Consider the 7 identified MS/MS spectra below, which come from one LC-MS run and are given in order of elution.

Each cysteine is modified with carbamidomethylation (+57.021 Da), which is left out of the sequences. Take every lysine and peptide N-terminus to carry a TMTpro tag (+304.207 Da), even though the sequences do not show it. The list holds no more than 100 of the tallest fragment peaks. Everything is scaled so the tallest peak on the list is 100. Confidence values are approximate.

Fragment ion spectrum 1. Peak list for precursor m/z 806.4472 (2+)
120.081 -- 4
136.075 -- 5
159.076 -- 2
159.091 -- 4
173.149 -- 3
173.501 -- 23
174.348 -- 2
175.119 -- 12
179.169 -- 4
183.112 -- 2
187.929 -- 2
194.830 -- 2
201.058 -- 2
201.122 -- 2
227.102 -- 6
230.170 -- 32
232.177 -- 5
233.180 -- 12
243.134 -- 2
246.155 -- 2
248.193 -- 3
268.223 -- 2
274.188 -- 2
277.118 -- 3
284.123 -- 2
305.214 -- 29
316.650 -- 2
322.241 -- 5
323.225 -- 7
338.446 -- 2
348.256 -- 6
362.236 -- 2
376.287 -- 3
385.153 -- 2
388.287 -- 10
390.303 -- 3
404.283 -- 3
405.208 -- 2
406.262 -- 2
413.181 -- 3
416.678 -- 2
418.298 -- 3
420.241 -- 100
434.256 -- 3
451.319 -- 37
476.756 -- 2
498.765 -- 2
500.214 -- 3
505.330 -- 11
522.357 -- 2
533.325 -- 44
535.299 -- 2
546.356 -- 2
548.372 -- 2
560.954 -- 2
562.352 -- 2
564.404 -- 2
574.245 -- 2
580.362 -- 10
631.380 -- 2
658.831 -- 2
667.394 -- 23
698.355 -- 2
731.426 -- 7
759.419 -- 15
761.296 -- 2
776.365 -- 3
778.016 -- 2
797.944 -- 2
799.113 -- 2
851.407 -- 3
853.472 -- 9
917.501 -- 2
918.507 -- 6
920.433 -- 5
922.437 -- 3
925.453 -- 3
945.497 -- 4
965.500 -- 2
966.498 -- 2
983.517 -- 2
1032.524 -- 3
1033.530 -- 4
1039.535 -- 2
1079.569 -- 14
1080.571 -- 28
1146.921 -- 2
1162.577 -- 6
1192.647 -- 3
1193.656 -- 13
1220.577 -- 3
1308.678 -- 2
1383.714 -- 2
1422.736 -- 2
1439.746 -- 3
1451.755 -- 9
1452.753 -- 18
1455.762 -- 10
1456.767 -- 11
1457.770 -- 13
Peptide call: DLPEWSEK - 0.99
Interpreted peaks: 420.24 -> b1, 533.33 -> b2, 451.32 -> y1, 305.21 -> tag ion, 667.39 -> y3, 759.42 -> b4, 1079.57 -> y6, 505.33 -> a2, 580.36 -> y2, 853.47 -> y4, 731.43 -> a4, 227.10 -> int(PE), 945.50 -> b5, 1033.53 -> b6 13C, 159.09 -> immonium W, 1192.65 -> y7, 1032.52 -> b6, 413.18 -> int(PEW), 500.21 -> int(PEWS), 562.35 -> y2-H2O, 917.50 -> a5

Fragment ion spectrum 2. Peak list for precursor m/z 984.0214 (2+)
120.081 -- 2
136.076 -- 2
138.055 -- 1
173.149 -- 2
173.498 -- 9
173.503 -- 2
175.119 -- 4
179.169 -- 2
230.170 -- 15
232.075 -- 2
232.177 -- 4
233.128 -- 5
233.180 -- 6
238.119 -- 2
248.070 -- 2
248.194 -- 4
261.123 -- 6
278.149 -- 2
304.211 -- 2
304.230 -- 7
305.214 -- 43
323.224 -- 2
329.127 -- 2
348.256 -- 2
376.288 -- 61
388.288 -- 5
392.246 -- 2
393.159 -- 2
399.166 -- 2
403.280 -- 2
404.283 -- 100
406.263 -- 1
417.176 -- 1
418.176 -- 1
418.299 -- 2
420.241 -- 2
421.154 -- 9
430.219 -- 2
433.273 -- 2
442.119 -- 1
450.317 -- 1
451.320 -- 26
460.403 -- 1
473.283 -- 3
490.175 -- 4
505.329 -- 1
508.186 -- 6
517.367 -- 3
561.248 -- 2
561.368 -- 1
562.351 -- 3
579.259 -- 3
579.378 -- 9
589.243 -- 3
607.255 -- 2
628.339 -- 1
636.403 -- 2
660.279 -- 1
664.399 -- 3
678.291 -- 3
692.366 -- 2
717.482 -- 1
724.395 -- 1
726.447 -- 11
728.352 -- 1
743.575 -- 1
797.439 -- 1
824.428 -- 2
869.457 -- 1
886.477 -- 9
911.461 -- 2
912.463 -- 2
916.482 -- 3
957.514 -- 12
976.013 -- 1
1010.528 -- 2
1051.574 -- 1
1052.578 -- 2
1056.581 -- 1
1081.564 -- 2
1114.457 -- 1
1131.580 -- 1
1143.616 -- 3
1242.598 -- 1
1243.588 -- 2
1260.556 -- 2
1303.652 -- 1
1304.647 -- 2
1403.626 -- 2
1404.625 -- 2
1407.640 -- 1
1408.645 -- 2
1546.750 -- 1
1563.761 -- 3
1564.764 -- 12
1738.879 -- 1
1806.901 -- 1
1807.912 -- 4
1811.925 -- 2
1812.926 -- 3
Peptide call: VPYCSVACFQK - 0.99
Interpreted peaks: 404.28 -> b1, 376.29 -> a1, 305.21 -> tag ion, 451.32 -> y1, 957.51 -> y5, 726.45 -> y3, 421.15 -> int(PYC), 886.48 -> y4, 579.38 -> y2, 508.19 -> int(PYCS), 261.12 -> int(PY), 233.13 -> int(PY-CO), 562.35 -> y2-NH3, 1143.62 -> y7, 678.29 -> int(PYCSVA), 1563.76 -> y10, 664.40 -> b3, 607.26 -> int(PYCSV), 1010.53 -> b6, 824.43 -> b4, 636.40 -> a3, 120.08 -> immonium F, 136.08 -> immonium Y, 1081.56 -> b7, 248.07 -> int(CS), 912.46 -> b5 13C, 911.46 -> b5, 232.08 -> int(AC), 869.46 -> y4-NH3, 1056.58 -> y6, 418.18 -> int(CSVA), 1303.65 -> y8, 561.37 -> y2-H2O

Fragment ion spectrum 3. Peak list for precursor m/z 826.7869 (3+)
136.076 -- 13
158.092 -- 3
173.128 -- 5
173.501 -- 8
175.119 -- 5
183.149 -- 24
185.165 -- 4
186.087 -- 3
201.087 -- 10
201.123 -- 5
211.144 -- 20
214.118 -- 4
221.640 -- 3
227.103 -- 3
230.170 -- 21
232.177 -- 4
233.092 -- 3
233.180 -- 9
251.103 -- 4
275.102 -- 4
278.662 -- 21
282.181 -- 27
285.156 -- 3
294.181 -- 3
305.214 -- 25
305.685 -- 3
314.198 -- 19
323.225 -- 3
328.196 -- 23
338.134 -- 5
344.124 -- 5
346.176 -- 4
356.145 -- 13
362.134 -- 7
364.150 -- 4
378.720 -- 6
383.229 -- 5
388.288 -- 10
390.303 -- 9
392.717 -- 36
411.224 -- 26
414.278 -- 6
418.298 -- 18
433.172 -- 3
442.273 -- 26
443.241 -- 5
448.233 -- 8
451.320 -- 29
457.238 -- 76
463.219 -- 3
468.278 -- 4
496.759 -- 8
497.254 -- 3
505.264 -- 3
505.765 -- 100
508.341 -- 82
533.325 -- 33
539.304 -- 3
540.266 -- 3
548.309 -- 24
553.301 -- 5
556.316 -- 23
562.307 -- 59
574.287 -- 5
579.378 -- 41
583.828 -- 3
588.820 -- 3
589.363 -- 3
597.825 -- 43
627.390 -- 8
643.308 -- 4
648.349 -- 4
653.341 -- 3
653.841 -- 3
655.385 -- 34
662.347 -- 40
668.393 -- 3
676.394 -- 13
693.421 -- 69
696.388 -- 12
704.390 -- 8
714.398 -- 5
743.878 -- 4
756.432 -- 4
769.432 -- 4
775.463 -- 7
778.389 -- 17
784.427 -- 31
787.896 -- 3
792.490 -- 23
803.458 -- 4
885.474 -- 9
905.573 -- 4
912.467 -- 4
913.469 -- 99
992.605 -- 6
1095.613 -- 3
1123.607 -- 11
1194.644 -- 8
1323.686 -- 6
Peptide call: HNVEEPLAEYSLVNAGK - 0.99
Interpreted peaks: 505.77 -> b6++, 913.47 -> b5, 508.34 -> y2, 457.24 -> b5++, 693.42 -> y4, 562.31 -> b7++, 597.83 -> b8++, 579.38 -> y3, 662.35 -> b9++, 392.72 -> b4++, 655.39 -> b3, 784.43 -> b4, 451.32 -> y1, 282.18 -> int(PLA), 411.22 -> int(EPLA), 442.27 -> b1, 305.21 -> tag ion, 183.15 -> int(PL-CO), 792.49 -> y5, 556.32 -> b2, 328.20 -> b3++, 278.66 -> b2++, 211.14 -> int(PL), 778.39 -> b11-H2O++, 676.39 -> y4-NH3, 356.15 -> int(EEP), 136.08 -> immonium Y, 1123.61 -> b7, 201.09 -> int(AE), 885.47 -> a5, 1194.64 -> b8, 627.39 -> a3, 496.76 -> b6-H2O++, 448.23 -> b5-H2O++, 775.46 -> y5-NH3, 1323.69 -> b9, 414.28 -> a1, 992.61 -> y7, 553.30 -> b7-H2O++, 173.13 -> int(SL-CO), 338.13 -> int(EEP-H2O), 574.29 -> int(PLAEY), 201.12 -> int(SL), 743.88 -> b10++, 905.57 -> y6, 756.43 -> a4, 251.10 -> int(YS), 214.12 -> int(NV), 364.15 -> int(AEY), 227.10 -> int(EP), 653.84 -> b9-H2O++ 13C, 158.09 -> int(NA-CO), 233.09 -> int(YS-H2O), 186.09 -> int(NA), 588.82 -> b8-H2O++, 653.34 -> b9-H2O++, 221.64 -> b1++, 1095.61 -> a7, 285.16 -> int(VNA), 497.25 -> b6-NH3++

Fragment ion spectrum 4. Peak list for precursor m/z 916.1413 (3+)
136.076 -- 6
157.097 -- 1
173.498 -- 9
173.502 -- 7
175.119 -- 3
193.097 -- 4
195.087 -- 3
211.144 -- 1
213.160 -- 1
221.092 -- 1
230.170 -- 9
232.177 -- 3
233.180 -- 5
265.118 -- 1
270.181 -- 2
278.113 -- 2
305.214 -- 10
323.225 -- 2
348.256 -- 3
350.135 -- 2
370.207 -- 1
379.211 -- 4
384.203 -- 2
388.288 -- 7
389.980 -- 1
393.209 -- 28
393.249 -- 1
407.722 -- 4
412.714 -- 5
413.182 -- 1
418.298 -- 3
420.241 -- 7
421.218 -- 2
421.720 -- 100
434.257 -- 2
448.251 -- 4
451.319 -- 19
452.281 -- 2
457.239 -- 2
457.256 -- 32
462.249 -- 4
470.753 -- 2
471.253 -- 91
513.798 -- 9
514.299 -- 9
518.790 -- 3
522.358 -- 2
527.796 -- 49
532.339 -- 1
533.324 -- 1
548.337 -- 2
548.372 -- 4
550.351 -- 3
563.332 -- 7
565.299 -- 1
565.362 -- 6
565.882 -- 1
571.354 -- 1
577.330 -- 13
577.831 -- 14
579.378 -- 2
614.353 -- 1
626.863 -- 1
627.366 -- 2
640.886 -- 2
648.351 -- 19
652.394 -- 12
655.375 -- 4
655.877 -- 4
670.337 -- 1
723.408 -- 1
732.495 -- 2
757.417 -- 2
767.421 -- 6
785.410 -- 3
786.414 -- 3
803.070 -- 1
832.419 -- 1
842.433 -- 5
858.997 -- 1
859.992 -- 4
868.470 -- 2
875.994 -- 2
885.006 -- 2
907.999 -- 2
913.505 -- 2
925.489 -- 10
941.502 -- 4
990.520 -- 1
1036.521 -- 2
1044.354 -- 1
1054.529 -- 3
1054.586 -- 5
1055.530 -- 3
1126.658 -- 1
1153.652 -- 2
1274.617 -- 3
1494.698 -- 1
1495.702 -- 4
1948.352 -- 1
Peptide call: DLDHGVLVVGYGYEGTDSNK - 0.99
Interpreted peaks: 421.72 -> b5++, 471.25 -> b6++, 527.80 -> b7++, 393.21 -> b4++, 451.32 -> y1, 648.35 -> b3, 577.83 -> b8++ 13C, 577.33 -> b8++, 652.39 -> y3, 305.21 -> tag ion, 925.49 -> y6, 420.24 -> b1, 565.36 -> y2, 767.42 -> y4, 136.08 -> immonium Y, 412.71 -> b5-H2O++, 842.43 -> b5, 1054.59 -> b7, 655.88 -> b10++ 13C, 655.38 -> b10++, 462.25 -> b6-H2O++, 193.10 -> int(GY-CO), 941.50 -> b6, 518.79 -> b7-H2O++, 1274.62 -> y9, 1055.53 -> y7 13C, 1054.53 -> y7, 785.41 -> b4, 195.09 -> int(HG), 868.47 -> y5, 913.51 -> a6, 1036.52 -> y7-H2O, 757.42 -> a4, 627.37 -> b9++ 13C, 270.18 -> int(GVL), 1153.65 -> b8, 384.20 -> b4-H2O++, 548.34 -> y2-NH3, 350.14 -> int(GYE), 278.11 -> int(GYG), 626.86 -> b9++, 221.09 -> int(GY), 1494.70 -> y11, 157.10 -> int(GV), 213.16 -> int(VL), 533.32 -> b2

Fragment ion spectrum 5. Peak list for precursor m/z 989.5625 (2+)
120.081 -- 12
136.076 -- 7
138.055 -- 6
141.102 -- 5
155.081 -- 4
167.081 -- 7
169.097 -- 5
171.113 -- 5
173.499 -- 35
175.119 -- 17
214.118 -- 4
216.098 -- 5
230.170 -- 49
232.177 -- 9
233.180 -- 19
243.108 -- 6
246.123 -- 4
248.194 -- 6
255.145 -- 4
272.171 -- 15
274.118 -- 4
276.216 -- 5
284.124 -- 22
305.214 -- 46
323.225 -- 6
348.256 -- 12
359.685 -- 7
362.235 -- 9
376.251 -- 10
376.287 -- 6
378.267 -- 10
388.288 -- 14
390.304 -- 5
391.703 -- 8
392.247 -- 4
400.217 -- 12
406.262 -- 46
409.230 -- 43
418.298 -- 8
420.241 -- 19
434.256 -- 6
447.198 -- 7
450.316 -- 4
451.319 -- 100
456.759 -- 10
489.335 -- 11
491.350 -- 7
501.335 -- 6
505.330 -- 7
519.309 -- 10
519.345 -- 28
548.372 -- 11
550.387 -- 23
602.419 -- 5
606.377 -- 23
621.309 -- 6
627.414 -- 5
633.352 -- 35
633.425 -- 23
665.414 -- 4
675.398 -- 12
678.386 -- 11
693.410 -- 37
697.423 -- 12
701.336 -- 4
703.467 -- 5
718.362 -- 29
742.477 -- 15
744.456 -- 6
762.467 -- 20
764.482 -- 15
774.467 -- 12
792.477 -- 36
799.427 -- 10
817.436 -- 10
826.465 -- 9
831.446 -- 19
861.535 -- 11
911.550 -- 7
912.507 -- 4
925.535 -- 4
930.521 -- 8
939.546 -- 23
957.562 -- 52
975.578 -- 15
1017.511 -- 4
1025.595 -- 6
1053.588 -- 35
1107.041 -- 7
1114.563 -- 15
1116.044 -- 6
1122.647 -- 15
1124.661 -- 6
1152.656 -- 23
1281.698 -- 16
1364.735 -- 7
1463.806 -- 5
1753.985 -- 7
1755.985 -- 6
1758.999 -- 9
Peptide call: TLSSVFNVEM(ox)VK - 0.99
Interpreted peaks: 451.32 -> y1, 957.56 -> parent-CH4SO++, 406.26 -> b1, 305.21 -> tag ion, 693.41 -> b4, 792.48 -> b5, 1053.59 -> b7, 519.35 -> b2, 633.43 -> y3-CH4SO, 550.39 -> y2, 939.55 -> b6, 606.38 -> b3, 1152.66 -> b8, 762.47 -> y4-CH4SO, 1281.70 -> b9, 1122.65 -> y7-CH4SO, 975.58 -> y6-CH4SO, 764.48 -> a5, 675.40 -> b4-H2O, 774.47 -> b5-H2O, 120.08 -> immonium F, 697.42 -> y3, 861.54 -> y5-CH4SO, 378.27 -> a1, 826.47 -> y4, 1364.74 -> b10-CH4SO, 911.55 -> a6, 491.35 -> a2, 501.34 -> b2-H2O, 1025.60 -> a7, 1124.66 -> a8, 1463.81 -> b11-CH4SO, 665.41 -> a4, 925.54 -> y5

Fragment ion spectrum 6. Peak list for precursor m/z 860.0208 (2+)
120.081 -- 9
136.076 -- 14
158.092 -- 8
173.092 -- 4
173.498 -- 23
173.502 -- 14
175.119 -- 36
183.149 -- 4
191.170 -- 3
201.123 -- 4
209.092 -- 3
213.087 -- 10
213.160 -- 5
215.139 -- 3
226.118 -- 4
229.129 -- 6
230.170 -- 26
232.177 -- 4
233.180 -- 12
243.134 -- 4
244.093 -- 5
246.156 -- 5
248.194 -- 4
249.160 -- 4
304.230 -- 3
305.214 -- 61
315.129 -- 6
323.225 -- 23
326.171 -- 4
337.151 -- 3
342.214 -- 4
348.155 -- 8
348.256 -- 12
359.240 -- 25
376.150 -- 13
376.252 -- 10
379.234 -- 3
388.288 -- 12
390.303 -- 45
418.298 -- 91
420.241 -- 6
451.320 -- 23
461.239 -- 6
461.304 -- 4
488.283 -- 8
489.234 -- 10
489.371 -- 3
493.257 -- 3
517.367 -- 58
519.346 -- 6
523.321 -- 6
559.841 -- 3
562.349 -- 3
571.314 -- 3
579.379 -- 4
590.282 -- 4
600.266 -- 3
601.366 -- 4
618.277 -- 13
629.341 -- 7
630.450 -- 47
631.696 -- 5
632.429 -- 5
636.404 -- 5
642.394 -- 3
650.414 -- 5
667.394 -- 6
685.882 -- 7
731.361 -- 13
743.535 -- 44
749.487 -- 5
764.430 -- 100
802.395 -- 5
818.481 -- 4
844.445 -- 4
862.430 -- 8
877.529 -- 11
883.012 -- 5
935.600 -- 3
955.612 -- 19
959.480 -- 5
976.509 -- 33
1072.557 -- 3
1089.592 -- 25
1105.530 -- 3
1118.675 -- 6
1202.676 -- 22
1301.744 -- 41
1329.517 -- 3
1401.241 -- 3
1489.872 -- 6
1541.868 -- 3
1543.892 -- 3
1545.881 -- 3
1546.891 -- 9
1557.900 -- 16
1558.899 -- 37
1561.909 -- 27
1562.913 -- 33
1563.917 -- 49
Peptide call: IVILPDYLEIAR - 0.99
Interpreted peaks: 764.43 -> y6, 418.30 -> b1, 305.21 -> tag ion, 517.37 -> b2, 630.45 -> b3, 390.30 -> a1, 743.54 -> b4, 1301.74 -> y11, 175.12 -> y1, 976.51 -> y8, 359.24 -> y3, 1089.59 -> y9, 1202.68 -> y10, 955.61 -> b6, 136.08 -> immonium Y, 731.36 -> int(PDYLEI), 618.28 -> int(PDYLE), 376.15 -> int(PDY), 213.09 -> int(PD), 489.23 -> int(LPDY), 862.43 -> y7-NH3, 488.28 -> y4, 158.09 -> y1-NH3, 229.13 -> y2-NH3, 1118.68 -> b7, 213.16 -> int(VI), 959.48 -> y8-NH3, 246.16 -> y2, 342.21 -> y3-NH3, 243.13 -> int(LE), 326.17 -> int(LPD), 601.37 -> y5, 489.37 -> a2, 215.14 -> int(LE-CO), 1072.56 -> y9-NH3

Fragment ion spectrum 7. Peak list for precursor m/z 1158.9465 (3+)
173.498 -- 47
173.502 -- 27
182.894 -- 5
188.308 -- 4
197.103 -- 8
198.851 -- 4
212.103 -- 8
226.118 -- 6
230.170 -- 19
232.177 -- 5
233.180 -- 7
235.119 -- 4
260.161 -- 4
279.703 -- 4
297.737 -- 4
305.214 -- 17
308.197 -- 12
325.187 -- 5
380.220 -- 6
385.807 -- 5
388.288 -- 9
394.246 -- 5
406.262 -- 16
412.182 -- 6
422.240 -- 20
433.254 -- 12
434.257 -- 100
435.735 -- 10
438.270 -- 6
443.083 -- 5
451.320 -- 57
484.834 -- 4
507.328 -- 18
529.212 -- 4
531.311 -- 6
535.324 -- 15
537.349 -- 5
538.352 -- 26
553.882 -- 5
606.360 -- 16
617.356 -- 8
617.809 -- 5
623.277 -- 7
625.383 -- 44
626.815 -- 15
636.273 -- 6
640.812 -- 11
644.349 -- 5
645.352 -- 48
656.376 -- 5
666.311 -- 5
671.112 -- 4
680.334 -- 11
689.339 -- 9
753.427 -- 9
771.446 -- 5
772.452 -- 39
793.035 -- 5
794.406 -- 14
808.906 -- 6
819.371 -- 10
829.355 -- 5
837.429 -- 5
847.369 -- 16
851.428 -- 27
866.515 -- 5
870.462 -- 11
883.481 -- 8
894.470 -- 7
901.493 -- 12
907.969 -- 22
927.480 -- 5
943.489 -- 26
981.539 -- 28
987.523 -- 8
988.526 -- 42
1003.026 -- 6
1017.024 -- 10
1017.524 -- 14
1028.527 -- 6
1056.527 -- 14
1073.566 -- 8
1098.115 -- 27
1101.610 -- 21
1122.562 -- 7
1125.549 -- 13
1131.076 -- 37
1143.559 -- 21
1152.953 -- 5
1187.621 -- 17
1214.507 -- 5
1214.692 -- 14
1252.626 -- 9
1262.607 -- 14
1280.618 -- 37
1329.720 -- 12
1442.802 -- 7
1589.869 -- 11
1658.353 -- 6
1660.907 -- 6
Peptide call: EPNPQGESHPPLNLAFLDILSEFSSK - 0.99
Interpreted peaks: 434.26 -> b1, 451.32 -> y1, 645.35 -> b3, 625.38 -> y3, 988.53 -> y6, 772.45 -> y4, 1280.62 -> b9, 1131.08 -> b18++, 851.43 -> b13++, 1098.12 -> y17++, 943.49 -> b15++, 538.35 -> y2, 907.97 -> b14++, 1143.56 -> b8, 1101.61 -> y7, 422.24 -> int(PPLN), 1187.62 -> b19++, 305.21 -> tag ion, 406.26 -> a1, 606.36 -> int(PPLNLA), 535.32 -> int(PPLNL), 1262.61 -> b9-H2O, 794.41 -> b12++, 1017.52 -> b16++ 13C, 1214.69 -> y8, 1056.53 -> b7, 1125.55 -> b8-H2O, 1329.72 -> y9, 901.49 -> y5, 308.20 -> int(PPL), 640.81 -> b9++, 1589.87 -> y11, 680.33 -> b10-H2O++, 870.46 -> b5, 1017.02 -> b16++, 1252.63 -> a9, 689.34 -> b10++, 212.10 -> int(PN), 1073.57 -> b17++, 617.36 -> a3, 883.48 -> y5-H2O, 623.28 -> int(PNPQGE), 1442.80 -> y10, 1122.56 -> b18-NH3++, 412.18 -> int(PQGE), 531.31 -> b2, 438.27 -> int(PLNL), 1660.91 -> y12, 226.12 -> int(PQ), 636.27 -> int(PQGESH), 1028.53 -> a7, 656.38 -> int(PLNLAF), 927.48 -> b6, 1152.95 -> parent-H2O+++, 325.19 -> int(PLN), 235.12 -> int(HP)

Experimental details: Organism(s): Rattus norvegicus. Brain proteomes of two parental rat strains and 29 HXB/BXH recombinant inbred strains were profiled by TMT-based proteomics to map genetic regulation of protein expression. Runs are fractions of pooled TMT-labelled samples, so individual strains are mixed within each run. Experimental condition: material: whole brain. Protease used: trypsin. Fragmentation: HCD; instrument: Orbitrap Fusion.